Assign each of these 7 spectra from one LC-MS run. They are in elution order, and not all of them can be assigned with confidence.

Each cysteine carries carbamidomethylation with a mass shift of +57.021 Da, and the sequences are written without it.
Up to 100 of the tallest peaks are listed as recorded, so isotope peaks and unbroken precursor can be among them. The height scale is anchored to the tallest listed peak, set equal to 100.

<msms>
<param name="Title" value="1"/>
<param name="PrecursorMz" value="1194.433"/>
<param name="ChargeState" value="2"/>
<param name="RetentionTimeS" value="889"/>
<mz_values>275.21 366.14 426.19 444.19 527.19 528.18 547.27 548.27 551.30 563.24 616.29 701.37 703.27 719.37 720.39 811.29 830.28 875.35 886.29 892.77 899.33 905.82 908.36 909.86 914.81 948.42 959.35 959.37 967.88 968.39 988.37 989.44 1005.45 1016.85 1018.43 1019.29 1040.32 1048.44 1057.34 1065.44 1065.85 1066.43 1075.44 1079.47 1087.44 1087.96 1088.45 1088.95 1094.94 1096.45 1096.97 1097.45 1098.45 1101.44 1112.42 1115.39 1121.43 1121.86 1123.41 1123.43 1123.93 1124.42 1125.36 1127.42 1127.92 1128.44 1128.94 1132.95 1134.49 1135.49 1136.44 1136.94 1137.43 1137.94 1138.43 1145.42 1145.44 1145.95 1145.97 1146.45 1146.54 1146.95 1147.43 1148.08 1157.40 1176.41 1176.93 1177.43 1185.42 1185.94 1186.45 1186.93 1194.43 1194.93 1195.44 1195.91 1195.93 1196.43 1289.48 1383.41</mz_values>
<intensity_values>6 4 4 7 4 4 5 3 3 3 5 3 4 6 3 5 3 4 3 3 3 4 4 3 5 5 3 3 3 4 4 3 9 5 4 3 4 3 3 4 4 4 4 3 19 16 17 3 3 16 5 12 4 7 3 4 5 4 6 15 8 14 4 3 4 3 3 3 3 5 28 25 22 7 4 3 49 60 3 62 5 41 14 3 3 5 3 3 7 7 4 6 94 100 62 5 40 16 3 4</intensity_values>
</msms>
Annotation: y2 = 275.21, b6 = 547.27, b6 M+1 = 548.27, b7-H3PO4 = 616.29, y8 = 948.42, y9 = 1005.45, y18-NH3^2 = 1057.34, y18^2 = 1065.85, y19^2 = 1115.39, y10 = 1134.49, prec-H3PO4^2 = 1145.44, prec-H3PO4^2 M+1 = 1145.95, prec-H3PO4^2 M+2 = 1146.45, prec-H3PO4^2 M+3 = 1146.95, prec-H2O^2 = 1185.42, prec^2 = 1194.43, prec^2 M+1 = 1194.93, prec^2 M+2 = 1195.44, prec^2 M+3 = 1195.93, b12 = 1383.41
Best hit: TGVTSTS(+79.97)DS(+79.97)EEEGDDQEGEKK 75%; or TGVTS(+79.97)TSDS(+79.97)EEEGDDQEGEKK 5%
Localization is not certain.
Measured neutral mass: 2386.851 Da

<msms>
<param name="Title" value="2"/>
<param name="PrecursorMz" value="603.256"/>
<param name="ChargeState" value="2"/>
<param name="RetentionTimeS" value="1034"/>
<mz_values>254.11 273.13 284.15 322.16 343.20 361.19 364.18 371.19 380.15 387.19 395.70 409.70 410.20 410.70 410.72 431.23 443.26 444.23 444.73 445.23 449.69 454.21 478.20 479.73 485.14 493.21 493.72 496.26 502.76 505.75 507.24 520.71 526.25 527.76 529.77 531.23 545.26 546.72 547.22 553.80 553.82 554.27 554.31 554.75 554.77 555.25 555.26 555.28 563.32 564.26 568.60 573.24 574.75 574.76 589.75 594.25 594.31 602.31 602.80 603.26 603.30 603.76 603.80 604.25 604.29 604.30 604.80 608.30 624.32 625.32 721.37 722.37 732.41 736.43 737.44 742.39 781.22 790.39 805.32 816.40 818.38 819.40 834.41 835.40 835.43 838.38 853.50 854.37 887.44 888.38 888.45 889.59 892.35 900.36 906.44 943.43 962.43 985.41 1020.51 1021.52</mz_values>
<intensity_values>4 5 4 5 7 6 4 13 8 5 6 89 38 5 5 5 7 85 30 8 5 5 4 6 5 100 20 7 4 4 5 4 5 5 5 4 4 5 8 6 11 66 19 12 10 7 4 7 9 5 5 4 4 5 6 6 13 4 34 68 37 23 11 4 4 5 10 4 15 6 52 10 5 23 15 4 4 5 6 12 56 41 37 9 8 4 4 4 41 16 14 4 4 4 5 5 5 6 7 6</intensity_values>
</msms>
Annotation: y5^2 = 284.15, y7^2 = 361.19, y8-H3PO4^2 = 395.70, y9-H3PO4^2 = 444.23, y9-H3PO4^2 M+1 = 444.73, b4 = 485.14, y9^2 = 493.21, y9^2 M+1 = 493.72, y4 = 496.26, prec-H3PO4^2 = 554.27, y10^2 = 574.75, prec-H2O^2 = 594.25, prec^2 = 603.26, prec^2 M+1 = 603.76, y6 = 624.32, y6 M+1 = 625.32, y7 = 721.37, y7 M+1 = 722.37, y8-H3PO4 = 790.39, y9-H3PO4 = 887.44, y8 = 888.38, y9-H3PO4 M+1 = 888.45, y9 = 985.41
Best hit: GYPS(+79.97)PGAHSPR 99%
Measured neutral mass: 1204.497 Da

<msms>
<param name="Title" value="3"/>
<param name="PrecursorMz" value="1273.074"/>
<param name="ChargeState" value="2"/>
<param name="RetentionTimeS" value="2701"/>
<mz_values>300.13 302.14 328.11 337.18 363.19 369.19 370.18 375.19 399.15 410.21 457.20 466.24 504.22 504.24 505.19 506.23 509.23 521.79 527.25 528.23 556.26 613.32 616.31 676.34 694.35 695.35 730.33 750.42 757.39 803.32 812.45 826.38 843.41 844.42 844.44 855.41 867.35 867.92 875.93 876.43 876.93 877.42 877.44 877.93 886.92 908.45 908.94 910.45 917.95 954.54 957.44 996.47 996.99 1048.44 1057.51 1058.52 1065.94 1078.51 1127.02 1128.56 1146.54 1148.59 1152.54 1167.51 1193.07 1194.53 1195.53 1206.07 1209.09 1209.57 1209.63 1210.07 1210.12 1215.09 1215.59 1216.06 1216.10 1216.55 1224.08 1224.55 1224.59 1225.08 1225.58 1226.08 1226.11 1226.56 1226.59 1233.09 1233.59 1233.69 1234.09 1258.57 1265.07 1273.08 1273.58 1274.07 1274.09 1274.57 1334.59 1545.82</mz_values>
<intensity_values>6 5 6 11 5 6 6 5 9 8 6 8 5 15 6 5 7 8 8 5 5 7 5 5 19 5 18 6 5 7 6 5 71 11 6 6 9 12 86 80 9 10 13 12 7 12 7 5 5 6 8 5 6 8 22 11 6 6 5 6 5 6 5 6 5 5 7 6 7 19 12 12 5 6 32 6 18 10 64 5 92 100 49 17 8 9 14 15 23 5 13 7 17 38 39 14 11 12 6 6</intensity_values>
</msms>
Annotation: int. PRD = 369.19, y3 = 375.19, int. PRDP = 466.24, y4 = 504.24, b6-H2O = 509.23, b6 = 527.25, int. PRDPID = 694.35, int. PRDPID M+1 = 695.35, y6 = 730.33, y7-NH3 = 826.38, y7 = 843.41, y7 M+1 = 844.42, y15^2 = 875.93, y15^2 M+1 = 876.43, y15^2 M+2 = 876.93, y15^2 M+3 = 877.44, y16-H2O^2 = 957.44, y18-H3PO4^2 = 996.47, b10 = 1048.44, y9 = 1057.51, y9 M+1 = 1058.52, prec-H3PO4^2 = 1224.08, prec-H3PO4^2 M+1 = 1224.59, prec-H3PO4^2 M+2 = 1225.08, prec-H3PO4^2 M+3 = 1225.58, prec^2 = 1273.08, prec^2 M+1 = 1273.58, prec^2 M+2 = 1274.07, prec^2 M+3 = 1274.57
Best hit: ASPEAAST(+79.97)PRDPIDVDLPEEAER 75%; or AS(+79.97)PEAASTPRDPIDVDLPEEAER 5%; or ASPEAAS(+79.97)TPRDPIDVDLPEEAER 5%
Localization is not certain.
Measured neutral mass: 2544.133 Da

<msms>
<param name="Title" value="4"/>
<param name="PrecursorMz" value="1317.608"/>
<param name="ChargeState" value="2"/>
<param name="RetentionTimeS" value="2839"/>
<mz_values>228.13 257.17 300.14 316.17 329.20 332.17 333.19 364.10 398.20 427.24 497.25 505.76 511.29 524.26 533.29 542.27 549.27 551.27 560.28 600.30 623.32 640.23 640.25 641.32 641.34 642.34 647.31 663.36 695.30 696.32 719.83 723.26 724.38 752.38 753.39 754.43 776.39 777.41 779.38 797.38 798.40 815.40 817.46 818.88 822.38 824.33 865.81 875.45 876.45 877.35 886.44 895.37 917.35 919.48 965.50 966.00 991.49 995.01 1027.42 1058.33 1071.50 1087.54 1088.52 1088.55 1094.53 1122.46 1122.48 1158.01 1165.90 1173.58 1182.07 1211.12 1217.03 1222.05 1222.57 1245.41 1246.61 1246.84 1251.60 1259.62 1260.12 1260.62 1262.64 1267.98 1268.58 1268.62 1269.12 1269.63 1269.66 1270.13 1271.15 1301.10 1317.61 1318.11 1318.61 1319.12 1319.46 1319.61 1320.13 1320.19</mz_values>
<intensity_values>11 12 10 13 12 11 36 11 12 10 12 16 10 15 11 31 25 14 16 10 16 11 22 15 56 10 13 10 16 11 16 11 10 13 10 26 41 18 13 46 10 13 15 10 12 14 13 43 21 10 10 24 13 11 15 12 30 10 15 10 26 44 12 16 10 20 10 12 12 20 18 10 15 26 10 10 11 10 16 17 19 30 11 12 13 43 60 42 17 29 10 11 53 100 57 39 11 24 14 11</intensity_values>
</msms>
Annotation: a2 = 257.17, y2-NH3 = 316.17, y2 = 333.19, b5-H3PO4 = 542.27, y4 = 549.27, b5 = 640.25, y6 = 776.39, b8-H3PO4 = 797.38, b7 = 824.33, y7 = 875.45, y7 M+1 = 876.45, b8-H2O = 877.35, b8 = 895.37, y9 = 1087.54, y19^2 = 1088.52, y9 M+1 = 1088.55, prec-H3PO4^2 = 1268.62, prec-H3PO4^2 M+1 = 1269.12, prec-H3PO4^2 M+2 = 1269.63, prec-H3PO4^2 M+3 = 1270.13, prec^2 = 1317.61, prec^2 M+1 = 1318.11, prec^2 M+2 = 1318.61, prec^2 M+3 = 1319.12
Best hit: RQSST(+79.97)PSAPELGQQPDVNISEWK 45%; or RQSS(+79.97)TPSAPELGQQPDVNISEWK 20%; or RQS(+79.97)STPSAPELGQQPDVNISEWK 15%; or RQSSTPS(+79.97)APELGQQPDVNISEWK 5%
Localization is not certain.
Measured neutral mass: 2633.201 Da

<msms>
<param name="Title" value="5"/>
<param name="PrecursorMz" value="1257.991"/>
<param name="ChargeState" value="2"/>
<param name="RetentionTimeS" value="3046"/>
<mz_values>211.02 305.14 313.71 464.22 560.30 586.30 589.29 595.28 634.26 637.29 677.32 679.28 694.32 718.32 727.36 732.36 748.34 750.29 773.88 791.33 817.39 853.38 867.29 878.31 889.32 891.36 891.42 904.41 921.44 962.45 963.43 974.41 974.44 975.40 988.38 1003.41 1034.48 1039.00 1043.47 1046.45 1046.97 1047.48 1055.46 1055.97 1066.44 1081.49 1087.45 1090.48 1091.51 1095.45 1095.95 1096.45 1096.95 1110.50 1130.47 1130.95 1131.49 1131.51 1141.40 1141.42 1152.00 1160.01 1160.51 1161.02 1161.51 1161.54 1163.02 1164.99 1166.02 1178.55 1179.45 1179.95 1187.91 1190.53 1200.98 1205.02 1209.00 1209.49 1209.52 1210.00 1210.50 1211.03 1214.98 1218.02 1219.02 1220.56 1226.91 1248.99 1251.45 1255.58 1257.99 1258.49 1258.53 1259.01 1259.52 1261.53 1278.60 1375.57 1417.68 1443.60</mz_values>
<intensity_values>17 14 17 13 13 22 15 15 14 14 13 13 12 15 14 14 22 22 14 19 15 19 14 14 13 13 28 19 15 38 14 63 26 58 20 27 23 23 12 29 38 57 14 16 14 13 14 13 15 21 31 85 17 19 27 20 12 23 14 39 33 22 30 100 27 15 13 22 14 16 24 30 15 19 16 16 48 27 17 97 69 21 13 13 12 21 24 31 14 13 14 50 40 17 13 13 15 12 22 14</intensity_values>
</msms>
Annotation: b8-H3PO4 = 791.33, b8 = 889.32, b9-H3PO4 = 904.41, y7 = 974.41, y17-H3PO4^2 = 1046.45, y17^2 = 1095.45, y17^2 M+1 = 1095.95, y18-NH3^2 = 1130.47, y8 = 1141.42, prec-H3PO4^2 = 1209.00, prec-H3PO4^2 M+1 = 1209.49, prec-H2O^2 = 1248.99, y10-H3PO4 = 1255.58, prec^2 = 1257.99, b13-H3PO4 = 1443.60
Best hit: S(+79.97)ASPHDVDLCLVS(+79.97)PCEFEHR 80%; or SAS(+79.97)PHDVDLCLVS(+79.97)PCEFEHR 10%
Localization is not certain.
Measured neutral mass: 2513.967 Da

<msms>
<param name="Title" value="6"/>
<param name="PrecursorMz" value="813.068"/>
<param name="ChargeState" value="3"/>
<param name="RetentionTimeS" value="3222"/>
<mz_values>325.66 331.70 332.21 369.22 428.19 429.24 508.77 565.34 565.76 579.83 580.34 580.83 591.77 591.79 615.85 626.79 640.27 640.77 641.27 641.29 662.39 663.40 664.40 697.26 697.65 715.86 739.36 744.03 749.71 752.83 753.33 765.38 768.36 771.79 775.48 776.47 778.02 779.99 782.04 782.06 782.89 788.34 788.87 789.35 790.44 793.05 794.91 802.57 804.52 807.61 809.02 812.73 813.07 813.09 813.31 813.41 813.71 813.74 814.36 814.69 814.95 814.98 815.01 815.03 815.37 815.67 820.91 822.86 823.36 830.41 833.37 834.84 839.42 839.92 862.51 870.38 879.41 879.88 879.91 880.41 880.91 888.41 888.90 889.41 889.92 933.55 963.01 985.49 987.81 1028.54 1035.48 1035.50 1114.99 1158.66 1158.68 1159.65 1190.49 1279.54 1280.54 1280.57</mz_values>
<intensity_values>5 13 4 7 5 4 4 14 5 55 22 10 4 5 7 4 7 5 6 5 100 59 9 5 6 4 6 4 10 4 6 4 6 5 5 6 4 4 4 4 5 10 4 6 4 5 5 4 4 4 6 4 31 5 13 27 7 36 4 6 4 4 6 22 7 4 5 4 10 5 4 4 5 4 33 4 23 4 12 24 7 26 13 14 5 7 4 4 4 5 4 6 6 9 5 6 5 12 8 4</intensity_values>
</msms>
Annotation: y6^2 = 331.70, y3 = 369.22, y5 = 565.34, y11^2 = 579.83, y11^2 M+1 = 580.34, b11^2 = 640.27, b11^2 M+1 = 640.77, y6 = 662.39, y6 M+1 = 663.40, y6 M+2 = 664.40, y14-NH3^2 = 715.86, b14-H3PO4^2 = 739.36, b13^2 = 752.83, b13^2 M+1 = 753.33, y7 = 775.48, b15-H3PO4^2 = 782.89, b14^2 = 788.34, prec^3 = 813.07, prec^3 M+1 = 813.41, prec^3 M+2 = 813.74, b15-H2O^2 = 822.86, b15-NH3^2 = 823.36, b16-H3PO4^2 = 839.42, b16-H3PO4^2 M+1 = 839.92, y8 = 862.51, b16-H2O^2 = 879.41, b16-NH3^2 = 879.88, b16-H2O^2 M+1 = 879.91, b16-H2O^2 M+2 = 880.41, b16-H2O^2 M+3 = 880.91, b16^2 = 888.41, b16^2 M+1 = 888.90, y9 = 933.55, y11 = 1158.66, y11 M+1 = 1159.65, b10-H2O = 1190.49, b11 = 1279.54, b11 M+1 = 1280.54
Best hit: VERPPS(+79.97)PFSMAPQASLPPVPPR 60%; or VERPPSPFS(+79.97)MAPQASLPPVPPR 30%
Localization is not certain.
Measured neutral mass: 2436.182 Da

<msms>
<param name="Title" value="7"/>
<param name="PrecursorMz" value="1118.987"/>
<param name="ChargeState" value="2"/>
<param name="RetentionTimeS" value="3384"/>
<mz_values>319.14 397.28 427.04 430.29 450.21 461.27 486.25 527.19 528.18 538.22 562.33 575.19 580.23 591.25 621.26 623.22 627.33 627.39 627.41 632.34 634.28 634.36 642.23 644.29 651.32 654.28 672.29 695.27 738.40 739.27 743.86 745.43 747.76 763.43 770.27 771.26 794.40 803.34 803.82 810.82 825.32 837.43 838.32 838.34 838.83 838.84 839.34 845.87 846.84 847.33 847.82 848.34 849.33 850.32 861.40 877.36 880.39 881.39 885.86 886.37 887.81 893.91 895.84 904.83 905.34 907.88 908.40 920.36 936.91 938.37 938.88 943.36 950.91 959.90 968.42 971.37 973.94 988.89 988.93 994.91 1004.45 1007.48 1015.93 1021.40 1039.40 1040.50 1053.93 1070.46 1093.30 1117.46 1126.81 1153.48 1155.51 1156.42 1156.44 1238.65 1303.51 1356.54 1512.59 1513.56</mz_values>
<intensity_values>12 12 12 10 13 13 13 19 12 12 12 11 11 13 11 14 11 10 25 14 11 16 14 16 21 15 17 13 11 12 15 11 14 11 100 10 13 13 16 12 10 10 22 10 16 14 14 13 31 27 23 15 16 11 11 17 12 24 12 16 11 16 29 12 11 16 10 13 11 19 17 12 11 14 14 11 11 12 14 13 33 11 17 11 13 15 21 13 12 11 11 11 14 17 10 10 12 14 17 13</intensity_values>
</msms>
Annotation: b5 = 527.19, b6-H2O = 623.22, y6 = 627.41, b7-H3PO4 = 672.29, b7 = 770.27, y7 = 794.40, b8-H2O = 849.33, b17-H2O^2 = 895.84, b17^2 = 904.83, b17^2 M+1 = 905.34, b20-H3PO4^2 = 1004.45, b11 = 1156.42, b13 = 1356.54, b15-H3PO4 = 1512.59
Best hit: KGS(+79.97)SSNEPSSDSLSS(+79.97)PTLLAL 25%; or KGSS(+79.97)SNEPSSDSLSS(+79.97)PTLLAL 15%; or KGSSS(+79.97)NEPSSDSLSS(+79.97)PTLLAL 15%; or KGS(+79.97)SSNEPSSDSLS(+79.97)SPTLLAL 5%
Localization is not certain.
Measured neutral mass: 2235.959 Da

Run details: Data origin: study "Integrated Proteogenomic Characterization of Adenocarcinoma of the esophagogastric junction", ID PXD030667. Source organism: Homo sapiens. The proteins underwent trypsin digestion. The spectra were recorded on autoflex.